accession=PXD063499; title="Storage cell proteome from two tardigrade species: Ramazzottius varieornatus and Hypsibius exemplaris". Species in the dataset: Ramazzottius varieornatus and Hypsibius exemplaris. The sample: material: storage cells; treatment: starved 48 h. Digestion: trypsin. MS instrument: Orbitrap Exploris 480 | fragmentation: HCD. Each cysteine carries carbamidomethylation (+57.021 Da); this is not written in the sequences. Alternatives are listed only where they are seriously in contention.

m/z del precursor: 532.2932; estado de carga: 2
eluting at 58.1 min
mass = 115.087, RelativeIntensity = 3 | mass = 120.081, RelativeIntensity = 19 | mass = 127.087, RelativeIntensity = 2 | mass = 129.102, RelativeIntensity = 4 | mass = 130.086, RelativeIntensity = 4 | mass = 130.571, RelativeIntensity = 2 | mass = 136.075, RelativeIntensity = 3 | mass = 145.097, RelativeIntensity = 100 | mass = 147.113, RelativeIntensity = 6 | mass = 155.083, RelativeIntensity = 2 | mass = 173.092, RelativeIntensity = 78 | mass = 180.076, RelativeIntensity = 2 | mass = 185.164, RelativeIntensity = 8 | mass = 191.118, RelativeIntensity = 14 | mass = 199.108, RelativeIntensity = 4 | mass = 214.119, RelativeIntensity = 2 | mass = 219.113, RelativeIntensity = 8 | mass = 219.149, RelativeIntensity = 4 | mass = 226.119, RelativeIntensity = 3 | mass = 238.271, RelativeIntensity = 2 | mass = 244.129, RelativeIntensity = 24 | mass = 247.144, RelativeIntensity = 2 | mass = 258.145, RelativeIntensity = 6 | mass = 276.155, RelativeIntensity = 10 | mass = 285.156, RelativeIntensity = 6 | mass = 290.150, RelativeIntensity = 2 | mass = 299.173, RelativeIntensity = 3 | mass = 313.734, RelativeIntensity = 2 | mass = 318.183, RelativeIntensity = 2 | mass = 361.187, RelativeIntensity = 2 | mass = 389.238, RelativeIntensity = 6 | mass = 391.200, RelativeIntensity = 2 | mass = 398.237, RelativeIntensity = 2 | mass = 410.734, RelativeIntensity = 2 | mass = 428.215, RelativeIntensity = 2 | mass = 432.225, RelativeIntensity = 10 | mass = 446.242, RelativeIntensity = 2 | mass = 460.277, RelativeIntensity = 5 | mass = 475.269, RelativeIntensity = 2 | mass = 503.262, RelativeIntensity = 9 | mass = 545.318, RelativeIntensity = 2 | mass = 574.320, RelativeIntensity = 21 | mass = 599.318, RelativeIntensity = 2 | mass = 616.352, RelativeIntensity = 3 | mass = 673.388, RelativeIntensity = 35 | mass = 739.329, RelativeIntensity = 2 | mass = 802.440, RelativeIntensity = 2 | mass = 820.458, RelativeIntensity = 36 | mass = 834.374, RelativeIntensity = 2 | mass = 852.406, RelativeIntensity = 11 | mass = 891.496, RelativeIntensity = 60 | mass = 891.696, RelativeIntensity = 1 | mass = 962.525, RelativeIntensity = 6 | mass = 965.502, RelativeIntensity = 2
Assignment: TAAFVNAIEK
P(correct): 0.99
Elemental formula: C48H78N12O15
Precursor mass error: +0.8 ppm
Intensity explained: 88%
Bond coverage: 9 of 9
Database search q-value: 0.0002
Observed mass: 1062.572 Da
Assignments: a2 = 145.097; b2 = 173.092; y8 = 891.496; y7 = 820.458; y6 = 673.388; b3 = 244.129; y5 = 574.320; immonium F = 120.081; AF-CO internal = 191.118; y2 = 276.155; AFVN internal = 432.225; AF internal = 219.113; y3 = 389.238; y1 = 147.113; y2-H2O = 258.145; y9 = 962.525; VNA internal = 285.156; y4 = 460.277; FV-CO internal = 219.149; y1-H2O = 129.102; y1-NH3 = 130.086; NAI internal = 299.173; b3-H2O = 226.119; VN internal = 214.119; y7-H2O = 802.440; b4 = 391.200; AFV internal = 318.183; y7^2 = 410.734; FVN internal = 361.187; NAIE internal = 428.215; AAF internal = 290.150; FV internal = 247.144; b2-H2O = 155.083